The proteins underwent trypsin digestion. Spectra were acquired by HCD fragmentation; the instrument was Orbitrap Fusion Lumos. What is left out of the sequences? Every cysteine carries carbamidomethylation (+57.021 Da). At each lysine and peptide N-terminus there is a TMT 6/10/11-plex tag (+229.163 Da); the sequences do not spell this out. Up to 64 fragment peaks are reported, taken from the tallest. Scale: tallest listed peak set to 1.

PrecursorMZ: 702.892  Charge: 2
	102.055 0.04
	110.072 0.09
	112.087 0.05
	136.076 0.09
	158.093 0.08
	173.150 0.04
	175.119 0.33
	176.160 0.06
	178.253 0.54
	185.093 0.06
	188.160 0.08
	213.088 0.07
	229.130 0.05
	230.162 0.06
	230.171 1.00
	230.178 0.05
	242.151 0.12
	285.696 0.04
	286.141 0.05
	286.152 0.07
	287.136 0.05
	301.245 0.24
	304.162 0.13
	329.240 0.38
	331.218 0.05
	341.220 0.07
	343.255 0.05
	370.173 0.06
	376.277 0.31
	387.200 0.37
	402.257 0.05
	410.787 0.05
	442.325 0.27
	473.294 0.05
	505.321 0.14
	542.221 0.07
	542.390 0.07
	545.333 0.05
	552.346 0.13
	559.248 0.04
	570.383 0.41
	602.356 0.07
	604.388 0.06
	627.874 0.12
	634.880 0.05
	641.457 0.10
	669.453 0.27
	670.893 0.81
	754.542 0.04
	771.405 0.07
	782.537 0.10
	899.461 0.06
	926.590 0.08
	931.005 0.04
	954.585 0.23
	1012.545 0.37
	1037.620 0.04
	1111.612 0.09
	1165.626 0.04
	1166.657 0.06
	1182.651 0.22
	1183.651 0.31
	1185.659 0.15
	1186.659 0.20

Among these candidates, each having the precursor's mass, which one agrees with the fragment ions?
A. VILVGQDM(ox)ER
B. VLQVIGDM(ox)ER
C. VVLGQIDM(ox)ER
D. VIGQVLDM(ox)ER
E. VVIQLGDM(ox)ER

B: VLQVIGDM(ox)ER.

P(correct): 99%
Annotation:
102.055: immonium E
112.087: immonium R-NH3
158.093: y1-NH3
175.119: y1
230.171: tag ion
286.141: internal IGD
286.152: y2-H2O
287.136: y2-NH3
301.245: a1
304.162: y2
329.240: b1
341.220: internal LQV
387.200: y3-CH4SO
442.325: b2
542.390: a3
559.248: y5-CH4SO
570.383: b3
641.457: a4
669.453: b4
670.893: precursor-CH4SO++
754.542: a5
771.405: y7-CH4SO
782.537: b5
899.461: y8-CH4SO
926.590: a7
954.585: b7
1012.545: y9-CH4SO
1037.620: b8-CH4SO